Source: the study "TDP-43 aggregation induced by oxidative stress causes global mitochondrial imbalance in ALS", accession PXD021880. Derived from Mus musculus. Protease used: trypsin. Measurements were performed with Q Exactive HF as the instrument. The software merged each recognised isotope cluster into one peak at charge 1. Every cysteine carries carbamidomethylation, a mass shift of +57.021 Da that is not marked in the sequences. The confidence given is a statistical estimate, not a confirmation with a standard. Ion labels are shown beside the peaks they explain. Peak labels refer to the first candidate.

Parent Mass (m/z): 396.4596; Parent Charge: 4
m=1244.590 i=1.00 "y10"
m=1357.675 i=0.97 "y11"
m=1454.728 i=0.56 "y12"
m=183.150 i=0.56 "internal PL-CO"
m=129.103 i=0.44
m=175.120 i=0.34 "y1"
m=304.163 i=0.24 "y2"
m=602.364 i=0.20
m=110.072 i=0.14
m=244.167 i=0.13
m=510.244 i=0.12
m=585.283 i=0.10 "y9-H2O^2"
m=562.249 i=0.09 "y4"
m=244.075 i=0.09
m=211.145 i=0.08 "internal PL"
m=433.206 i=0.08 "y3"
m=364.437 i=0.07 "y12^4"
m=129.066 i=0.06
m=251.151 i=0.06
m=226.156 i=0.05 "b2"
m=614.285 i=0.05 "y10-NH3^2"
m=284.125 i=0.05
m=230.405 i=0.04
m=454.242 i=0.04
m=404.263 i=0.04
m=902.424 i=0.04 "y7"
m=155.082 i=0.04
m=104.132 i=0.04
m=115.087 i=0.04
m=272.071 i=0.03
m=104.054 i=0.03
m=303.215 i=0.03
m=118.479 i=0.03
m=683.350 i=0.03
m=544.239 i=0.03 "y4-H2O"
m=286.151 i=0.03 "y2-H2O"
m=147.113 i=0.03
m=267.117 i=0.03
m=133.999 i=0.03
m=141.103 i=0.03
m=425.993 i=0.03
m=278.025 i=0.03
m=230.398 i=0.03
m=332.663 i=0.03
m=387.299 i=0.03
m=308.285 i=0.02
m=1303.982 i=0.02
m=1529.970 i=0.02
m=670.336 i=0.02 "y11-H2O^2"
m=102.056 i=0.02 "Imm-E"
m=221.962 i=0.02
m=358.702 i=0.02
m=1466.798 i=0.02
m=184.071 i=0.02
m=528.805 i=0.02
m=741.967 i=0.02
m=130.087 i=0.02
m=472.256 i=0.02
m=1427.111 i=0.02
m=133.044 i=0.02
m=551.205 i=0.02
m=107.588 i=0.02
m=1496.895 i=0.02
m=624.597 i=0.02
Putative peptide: KPLGERPKDEEER (very strong)
Chemical formula: C66H111N21O24
Error: -1.1 ppm
Bonds covered: 8 of 12
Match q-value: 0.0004
Neutral mass: 1581.809 Da
Order not fixed by the main ion series: G4-R6, P7-D9